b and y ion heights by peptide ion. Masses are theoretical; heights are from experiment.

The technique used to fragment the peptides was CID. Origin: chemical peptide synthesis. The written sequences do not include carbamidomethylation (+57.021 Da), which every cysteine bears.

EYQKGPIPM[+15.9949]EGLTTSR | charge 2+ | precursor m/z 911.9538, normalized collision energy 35
peak 1274.641 / 1000 "y12"
peak 1007.483 / 858 "y9"
peak 1217.620 / 384 "y11"
peak 847.433 / 375 "y15++"
peak 701.872 / 277 "y13++"
peak 816.425 / 198 "b7"
peak 634.352 / 153 "y6"
peak 765.901 / 91 "y14++"
peak 781.382 / 74 "b14++"
peak 606.288 / 67 "b5"
peak 1402.736 / 67 "y13"
peak 421.172 / 63 "b3"
peak 1189.556 / 58 "b10"
peak 549.267 / 56 "b4"
peak 763.394 / 56 "y7"
peak 464.246 / 34 "y4"
peak 637.824 / 26 "y12++"
peak 703.341 / 25 "b6"
peak 1648.789 / 22 "b15"
peak 1460.709 / 22 "b13"
peak 363.199 / 22 "y3"
peak 1120.567 / 19 "y10"
peak 1359.661 / 19 "b12"
peak 504.245 / 17 "y9++"
peak 577.330 / 16 "y5"
peak 1561.757 / 15 "b14"
peak 595.282 / 11 "b10++"
peak 1060.513 / 10 "b9"
peak 530.760 / 9 "b9++"
peak 680.334 / 7 "b12++"
peak 293.113 / 6 "b2"
peak 457.243 / 5 "b8++"
peak 1246.577 / 4 "b11"
peak 1530.794 / 4 "y14"
peak 262.151 / 4 "y2"
peak 1693.858 / 1 "y15"

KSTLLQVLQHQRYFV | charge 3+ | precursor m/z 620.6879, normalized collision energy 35
peak 866.481 / 1000 "y14++"
peak 822.965 / 304 "y13++"
peak 871.989 / 208 "b14++"
peak 849.437 / 177 "y6"
peak 712.378 / 110 "y5"
peak 798.454 / 93 "b13++"
peak 772.441 / 86 "y12++"
peak 584.319 / 86 "y4"
peak 715.899 / 76 "y11++"
peak 977.495 / 76 "y7"
peak 770.477 / 69 "b7"
peak 425.222 / 66 "y6++"
peak 543.350 / 60 "b5"
peak 659.357 / 52 "y10++"
peak 545.793 / 51 "y8++"
peak 1011.620 / 35 "b9"
peak 595.327 / 34 "y9++"
peak 883.561 / 32 "b8"
peak 1090.579 / 32 "y8"
peak 671.409 / 28 "b6"
peak 489.251 / 21 "y7++"
peak 506.314 / 18 "b9++"
peak 638.872 / 17 "b11++"
peak 428.218 / 17 "y3"
peak 265.155 / 17 "y2"
peak 430.266 / 15 "b4"
peak 385.742 / 15 "b7++"
peak 272.179 / 13 "b5++"
peak 442.284 / 11 "b8++"
peak 1189.648 / 10 "y9"
peak 336.208 / 9 "b6++"
peak 1148.679 / 8 "b10"
peak 356.692 / 7 "y5++"
peak 216.134 / 6 "b2"
peak 1317.706 / 5 "y10"
peak 317.182 / 4 "b3"
peak 1430.790 / 2 "y11"
peak 1276.737 / 1 "b11"
peak 1432.838 / 1 "b12"

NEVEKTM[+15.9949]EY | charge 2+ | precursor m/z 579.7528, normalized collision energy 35
peak 915.413 / 1000 "y7"
peak 816.344 / 798 "y6"
peak 244.093 / 465 "b2"
peak 343.161 / 458 "b3"
peak 687.302 / 249 "y5"
peak 489.216 / 196 "b8++"
peak 848.382 / 192 "b7"
peak 472.204 / 162 "b4"
peak 977.424 / 115 "b8"
peak 559.207 / 106 "y4"
peak 458.159 / 72 "y3"
peak 458.210 / 72 "y7++"
peak 311.124 / 61 "y2"
peak 344.155 / 54 "y5++"
peak 182.081 / 52 "y1"
peak 522.731 / 33 "y8++"
peak 701.346 / 33 "b6"
peak 600.299 / 30 "b5"
peak 424.695 / 12 "b7++"
peak 408.676 / 7 "y6++"
peak 1044.455 / 5 "y8"
peak 351.177 / 1 "b6++"
peak 300.653 / 1 "b5++"

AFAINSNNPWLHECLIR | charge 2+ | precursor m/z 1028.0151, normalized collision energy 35
peak 827.419 / 1000 "y6"
peak 1223.635 / 855 "y9"
peak 940.503 / 286 "y7"
peak 690.360 / 278 "y5"
peak 918.962 / 239 "y15++"
peak 1337.678 / 222 "y10"
peak 883.444 / 206 "y14++"
peak 561.318 / 194 "y4"
peak 1365.670 / 141 "b12"
peak 1652.796 / 123 "y13"
peak 1451.721 / 108 "y11"
peak 1538.753 / 107 "y12"
peak 1494.712 / 95 "b13"
peak 1126.583 / 92 "y8"
peak 826.902 / 90 "y13++"
peak 884.417 / 87 "b15++"
peak 1654.743 / 76 "b14"
peak 1880.911 / 75 "b16"
peak 1228.611 / 73 "b11"
peak 832.395 / 68 "b8"
peak 769.880 / 53 "y12++"
peak 992.497 / 43 "y16++"
peak 1115.527 / 42 "b10"
peak 612.321 / 40 "y9++"
peak 401.287 / 39 "y3"
peak 403.234 / 25 "b4"
peak 1767.827 / 25 "b15"
peak 669.343 / 24 "y10++"
peak 718.352 / 21 "b7"
peak 726.364 / 20 "y11++"
peak 604.309 / 20 "b6"
peak 517.277 / 19 "b5"
peak 683.339 / 16 "b12++"
peak 290.150 / 12 "b3"
peak 929.448 / 11 "b9"
peak 1765.880 / 7 "y14"
peak 1836.917 / 5 "y15"
peak 288.203 / 4 "y2"

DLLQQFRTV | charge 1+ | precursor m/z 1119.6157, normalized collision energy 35
peak 1004.589 / 1000 "y8"
peak 901.489 / 102 "b7"
peak 1002.537 / 44 "b8"
peak 891.505 / 24 "y7"
peak 598.320 / 17 "b5"
peak 745.388 / 17 "b6"
peak 778.421 / 16 "y6"
peak 650.362 / 15 "y5"
peak 522.303 / 10 "y4"
peak 470.261 / 10 "b4"
peak 342.202 / 5 "b3"
peak 375.235 / 4 "y3"

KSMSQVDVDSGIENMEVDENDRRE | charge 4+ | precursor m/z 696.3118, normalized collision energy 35
peak 768.323 / 1000 "y12++"
peak 954.405 / 334 "y16++"
peak 853.376 / 332 "y14++"
peak 824.865 / 241 "y13++"
peak 896.892 / 226 "y15++"
peak 776.361 / 207 "b7"
peak 598.264 / 188 "y15+++"
peak 624.300 / 154 "b12++"
peak 875.429 / 104 "b8"
peak 539.248 / 93 "b10++"
peak 636.606 / 86 "y16+++"
peak 990.456 / 74 "b9"
peak 581.260 / 67 "y9++"
peak 669.629 / 64 "y17+++"
peak 495.732 / 63 "b9++"
peak 661.334 / 59 "b6"
peak 646.780 / 57 "y10++"
peak 703.802 / 57 "y11++"
peak 562.265 / 49 "b5"
peak 1134.510 / 48 "b11"
peak 567.758 / 47 "b11++"
peak 1003.940 / 44 "y17++"
peak 438.218 / 44 "b8++"
peak 516.739 / 44 "y8++"
peak 569.253 / 43 "y14+++"
peak 388.684 / 38 "b7++"
peak 512.551 / 23 "y12+++"
peak 1077.488 / 22 "b10"
peak 467.205 / 20 "y7++"
peak 811.363 / 20 "b15++"
peak 812.691 / 17 "y21+++"
peak 347.175 / 17 "b3"
peak 827.029 / 16 "b22+++"
peak 745.843 / 14 "b14++"
peak 331.171 / 11 "b6++"
peak 434.207 / 10 "b4"
peak 879.062 / 9 "b23+++"
peak 856.371 / 8 "y22+++"
peak 575.290 / 8 "y4"
peak 460.263 / 8 "y3"
peak 431.523 / 6 "y10+++"
peak 982.932 / 6 "b18++"
peak 281.636 / 6 "b5++"
peak 925.419 / 6 "b17++"
peak 783.680 / 5 "y20+++"
peak 1175.017 / 5 "y20++"
peak 216.134 / 4 "b2"
peak 1247.594 / 4 "b12"
peak 885.382 / 4 "y23+++"
peak 409.691 / 4 "y6++"
peak 1110.987 / 3 "y19++"
peak 345.170 / 3 "y5++"
peak 387.843 / 3 "y9+++"
peak 689.333 / 3 "y5"
peak 469.537 / 2 "y11+++"
peak 311.806 / 2 "y7+++"
peak 304.162 / 2 "y2"
peak 1047.454 / 1 "b19++"

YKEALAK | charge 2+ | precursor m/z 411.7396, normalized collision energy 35
peak 531.314 / 1000 "y5"
peak 402.271 / 421 "y4"
peak 292.166 / 208 "b2"
peak 659.409 / 160 "y6"
peak 676.366 / 127 "b6"
peak 330.208 / 125 "y6++"
peak 147.113 / 69 "y1"
peak 421.208 / 55 "b3"
peak 218.150 / 48 "y2"
peak 605.329 / 47 "b5"
peak 331.234 / 35 "y3"
peak 492.245 / 25 "b4"
peak 266.160 / 8 "y5++"
peak 303.168 / 6 "b5++"

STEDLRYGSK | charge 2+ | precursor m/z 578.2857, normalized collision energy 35
peak 723.415 / 1000 "y6"
peak 546.241 / 991 "b5"
peak 484.246 / 641 "y8++"
peak 838.442 / 620 "y7"
peak 967.484 / 607 "y8"
peak 534.770 / 560 "y9++"
peak 1009.458 / 407 "b9"
peak 702.342 / 390 "b6"
peak 454.230 / 372 "y4"
peak 610.331 / 322 "y5"
peak 362.211 / 282 "y6++"
peak 419.725 / 251 "y7++"
peak 922.427 / 238 "b8"
peak 433.157 / 224 "b4"
peak 433.206 / 224 "b7++"
peak 865.405 / 153 "b7"
peak 189.087 / 118 "b2"
peak 291.166 / 78 "y3"
peak 234.145 / 63 "y2"
peak 505.233 / 34 "b9++"
peak 318.130 / 25 "b3"
peak 1068.532 / 6 "y9"
peak 351.674 / 3 "b6++"

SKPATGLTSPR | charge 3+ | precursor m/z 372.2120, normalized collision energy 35
peak 460.251 / 1000 "y4"
peak 328.192 / 839 "b7++"
peak 366.206 / 821 "y7++"
peak 216.134 / 450 "b2"
peak 359.204 / 439 "y3"
peak 230.629 / 314 "y4++"
peak 378.716 / 275 "b8++"
peak 450.251 / 217 "y9++"
peak 542.293 / 167 "b6"
peak 655.377 / 166 "b7"
peak 272.172 / 163 "y2"
peak 485.272 / 133 "b5"
peak 287.171 / 125 "y5++"
peak 422.232 / 109 "b9++"
peak 315.682 / 105 "y6++"
peak 470.759 / 49 "b10++"
peak 243.140 / 49 "b5++"
peak 384.224 / 37 "b4"
peak 271.650 / 28 "b6++"
peak 573.336 / 26 "y5"
peak 313.187 / 25 "b3"
peak 175.119 / 24 "y1"
peak 180.106 / 19 "y3++"
peak 514.298 / 17 "y10++"
peak 630.357 / 14 "y6"
peak 401.725 / 14 "y8++"
peak 157.097 / 11 "b3++"
peak 756.425 / 9 "b8"
peak 136.589 / 7 "y2++"
peak 731.405 / 1 "y7"
peak 802.442 / 1 "y8"

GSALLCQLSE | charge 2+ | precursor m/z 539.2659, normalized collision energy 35
peak 442.266 / 1000 "b5"
peak 636.266 / 970 "y5"
peak 749.350 / 693 "y6"
peak 476.235 / 402 "y4"
peak 602.297 / 328 "b6"
peak 329.182 / 258 "b4"
peak 862.434 / 190 "y7"
peak 730.355 / 140 "b7"
peak 930.471 / 69 "b9"
peak 216.098 / 66 "b3"
peak 235.092 / 50 "y2"
peak 843.439 / 39 "b8"
peak 348.177 / 17 "y3"
peak 933.471 / 14 "y8"

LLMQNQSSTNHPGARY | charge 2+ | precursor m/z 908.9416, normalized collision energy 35
peak 563.294 / 1000 "y5"
peak 1254.590 / 610 "b11"
peak 795.858 / 353 "y14++"
peak 818.405 / 211 "b15++"
peak 700.353 / 199 "y6"
peak 1089.507 / 198 "y10"
peak 1002.475 / 132 "y9"
peak 1331.609 / 108 "y12"
peak 814.395 / 80 "y7"
peak 1217.566 / 79 "y11"
peak 730.337 / 71 "y13++"
peak 1003.488 / 55 "b9"
peak 815.408 / 53 "b7"
peak 852.400 / 52 "y15++"
peak 666.308 / 49 "y12++"
peak 915.443 / 47 "y8"
peak 1117.531 / 34 "b10"
peak 466.241 / 34 "y4"
peak 1459.667 / 31 "y13"
peak 600.317 / 30 "b5"
peak 545.257 / 25 "y10++"
peak 338.182 / 24 "y2"
peak 1351.642 / 24 "b12"
peak 409.219 / 20 "y3"
peak 728.376 / 20 "b6"
peak 1479.701 / 19 "b14"
peak 1408.664 / 18 "b13"
peak 1590.708 / 16 "y14"
peak 486.274 / 14 "b4"
peak 501.741 / 10 "y9++"
peak 458.225 / 8 "y8++"
peak 676.325 / 4 "b12++"
peak 358.216 / 4 "b3"
peak 627.798 / 3 "b11++"
peak 740.354 / 3 "b14++"
peak 609.286 / 2 "y11++"
peak 1703.792 / 1 "y15"

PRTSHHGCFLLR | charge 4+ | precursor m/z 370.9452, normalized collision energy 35
peak 288.203 / 1000 "y2"
peak 540.743 / 801 "b9++"
peak 467.209 / 349 "b8++"
peak 401.287 / 311 "y3"
peak 311.808 / 108 "b8+++"
peak 597.285 / 78 "b10++"
peak 548.355 / 72 "y4"
peak 175.119 / 68 "y1"
peak 274.681 / 48 "y4++"
peak 360.831 / 47 "b9+++"
peak 201.147 / 42 "y3++"
peak 520.266 / 41 "y8++"
peak 355.209 / 31 "b3"
peak 347.180 / 29 "y8+++"
peak 383.207 / 27 "y6++"
peak 387.194 / 27 "b7++"
peak 461.907 / 26 "y11+++"
peak 451.737 / 23 "y7++"
peak 290.154 / 21 "b5++"
peak 258.465 / 20 "b7+++"
peak 398.526 / 17 "b10+++"
peak 436.221 / 16 "b11+++"
peak 579.300 / 15 "b5"
peak 409.873 / 12 "y10+++"
peak 442.241 / 10 "b4"
peak 144.605 / 8 "y2++"
peak 254.161 / 7 "b2"
peak 614.306 / 6 "y10++"
peak 563.782 / 6 "y9++"
peak 239.458 / 5 "b6+++"
peak 376.191 / 4 "y9+++"
peak 716.359 / 2 "b6"
peak 765.408 / 2 "y6"
peak 178.108 / 2 "b3++"
peak 773.380 / 1 "b7"
peak 692.357 / 1 "y11++"

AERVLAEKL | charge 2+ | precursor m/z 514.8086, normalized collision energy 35
peak 769.420 / 1000 "b7"
peak 640.378 / 335 "b6"
peak 569.341 / 271 "b5"
peak 260.197 / 114 "y2"
peak 897.515 / 85 "b8"
peak 414.769 / 82 "y7++"
peak 449.261 / 78 "b8++"
peak 460.277 / 57 "y4"
peak 357.188 / 42 "b3"
peak 456.257 / 40 "b4"
peak 389.239 / 28 "y3"
peak 672.429 / 17 "y6"
peak 573.361 / 15 "y5"
peak 201.087 / 10 "b2"
peak 479.290 / 9 "y8++"
peak 385.214 / 8 "b7++"
peak 828.530 / 8 "y7"
peak 320.692 / 3 "b6++"
peak 228.632 / 1 "b4++"
peak 285.174 / 1 "b5++"
peak 957.573 / 1 "y8"
peak 287.184 / 1 "y5++"

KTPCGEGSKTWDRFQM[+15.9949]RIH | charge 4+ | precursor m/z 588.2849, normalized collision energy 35
peak 559.947 / 1000 "y13+++"
peak 675.312 / 482 "y16+++"
peak 932.450 / 391 "y15++"
peak 703.343 / 313 "y10++"
peak 502.266 / 193 "y7++"
peak 673.297 / 188 "b6"
peak 767.391 / 182 "y11++"
peak 817.351 / 180 "b8"
peak 469.231 / 178 "y10+++"
peak 839.418 / 178 "y13++"
peak 732.354 / 165 "b18+++"
peak 1012.465 / 156 "y16++"
peak 621.969 / 150 "y15+++"
peak 674.304 / 143 "b12++"
peak 945.446 / 122 "b9"
peak 652.819 / 122 "y9++"
peak 230.150 / 118 "b2"
peak 544.255 / 104 "b5"
peak 730.319 / 98 "b7"
peak 694.660 / 95 "b17+++"
peak 213.135 / 94 "y3++"
peak 511.930 / 88 "y11+++"
peak 424.216 / 85 "y6++"
peak 523.750 / 77 "b10++"
peak 409.179 / 74 "b8++"
peak 550.928 / 63 "b14+++"
peak 487.233 / 58 "b4"
peak 473.227 / 55 "b9++"
peak 810.907 / 52 "y12++"
peak 616.790 / 51 "b11++"
peak 903.939 / 45 "y14++"
peak 752.354 / 45 "b13++"
peak 700.356 / 45 "y5"
peak 602.962 / 39 "y14+++"
peak 847.424 / 33 "y6"
peak 1003.525 / 30 "y7"
peak 327.203 / 27 "b3"
peak 425.262 / 27 "y3"
peak 411.529 / 26 "b11+++"
peak 1118.552 / 25 "y8"
peak 269.161 / 21 "y2"
peak 373.522 / 20 "y8+++"
peak 593.614 / 17 "b15+++"
peak 365.663 / 16 "b7++"
peak 337.152 / 16 "b6++"
peak 244.120 / 13 "b4++"
peak 1046.494 / 12 "b10"
peak 315.820 / 12 "b9+++"
peak 349.503 / 10 "b10+++"
peak 335.180 / 10 "y7+++"
peak 963.435 / 7 "b16++"
peak 283.146 / 6 "y6+++"
peak 234.123 / 6 "y5+++"
peak 1041.486 / 4 "b17++"
peak 191.437 / 2 "y4+++"
peak 1347.600 / 1 "b12"
peak 1111.515 / 1 "y18++"
peak 1232.573 / 1 "b11"
peak 164.105 / 1 "b3++"